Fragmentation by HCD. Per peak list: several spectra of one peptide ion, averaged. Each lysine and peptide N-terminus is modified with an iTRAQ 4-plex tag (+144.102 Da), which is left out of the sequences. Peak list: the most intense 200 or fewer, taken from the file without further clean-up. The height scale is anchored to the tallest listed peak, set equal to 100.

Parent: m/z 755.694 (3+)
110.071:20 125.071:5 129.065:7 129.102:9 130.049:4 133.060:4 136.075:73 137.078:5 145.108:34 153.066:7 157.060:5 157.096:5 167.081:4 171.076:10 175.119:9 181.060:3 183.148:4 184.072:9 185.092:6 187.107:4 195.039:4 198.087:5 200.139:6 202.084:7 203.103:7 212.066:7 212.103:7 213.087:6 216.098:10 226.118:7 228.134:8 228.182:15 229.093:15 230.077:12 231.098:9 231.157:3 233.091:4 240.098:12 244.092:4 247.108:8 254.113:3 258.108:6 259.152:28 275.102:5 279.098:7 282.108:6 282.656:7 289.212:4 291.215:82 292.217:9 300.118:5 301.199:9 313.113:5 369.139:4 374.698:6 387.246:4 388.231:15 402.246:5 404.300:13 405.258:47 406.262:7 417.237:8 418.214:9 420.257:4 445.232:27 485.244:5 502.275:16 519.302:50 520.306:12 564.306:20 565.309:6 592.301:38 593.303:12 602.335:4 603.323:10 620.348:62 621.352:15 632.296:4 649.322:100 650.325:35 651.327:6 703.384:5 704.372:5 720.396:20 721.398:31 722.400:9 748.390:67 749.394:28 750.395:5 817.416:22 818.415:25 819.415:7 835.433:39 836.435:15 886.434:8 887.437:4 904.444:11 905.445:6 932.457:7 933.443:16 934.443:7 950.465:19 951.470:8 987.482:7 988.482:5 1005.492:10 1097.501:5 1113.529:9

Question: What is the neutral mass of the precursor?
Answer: From (m/z − 1.00728) × 3 we get 2264.060 Da.

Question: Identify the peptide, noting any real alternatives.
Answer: NWFGVSSTEYDNTTNNK
Confidence in the match: very high
Competing matches: none

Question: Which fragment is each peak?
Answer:
  649.322 b4
  291.215 y1
  136.075 immonium Y
  748.390 b5
  620.348 y4
  519.302 y3
  405.258 y2
  592.301 b3
  650.325 b4 isotope
  145.108 whole tag
  721.398 y5
  259.152 b1
  749.394 b5 isotope
  445.232 b2
  817.416 b6-H2O
  720.396 a5
  564.306 a3
  950.465 y7
  502.275 y3-NH3
  933.443 y7-NH3
  388.231 y2-NH3
  229.093 int. NN
  621.352 y4 isotope
  230.077 int. DN
  520.306 y3 isotope
  593.303 b3 isotope
  904.444 b7-H2O
  216.098 int. NT
  1005.492 b8-H2O
  603.323 y4-NH3
  1113.529 y8
  231.098 int. TE
  292.217 y1 isotope
  129.102 int. GV-CO
  722.400 y5 isotope
  417.237 a2
  951.470 y7 isotope
  203.103 int. TT
  202.084 int. DN-CO
  932.457 y7-H2O
  279.098 int. YD
  934.443 y7-NH3 isotope
  406.262 y2 isotope
  565.309 a3 isotope
  651.327 b4 2nd isotope
  185.092 int. TT-H2O
  213.087 int. TE-H2O
  905.445 b7-H2O isotope
  704.372 y5-NH3
  137.078 immonium Y isotope
  750.395 b5 2nd isotope
  198.087 int. NT-H2O
  157.096 int. GV
  703.384 y5-H2O
  602.335 y4-H2O
  632.296 b4-NH3
  387.246 y2-H2O
  187.107 int. VS
  231.157 a1

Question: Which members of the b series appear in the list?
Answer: b1, b2, b3, b4 and b5.

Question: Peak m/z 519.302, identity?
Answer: The peak at m/z 519.302 comes from y3, that is, the last 3 residues (NNK), charge 1+.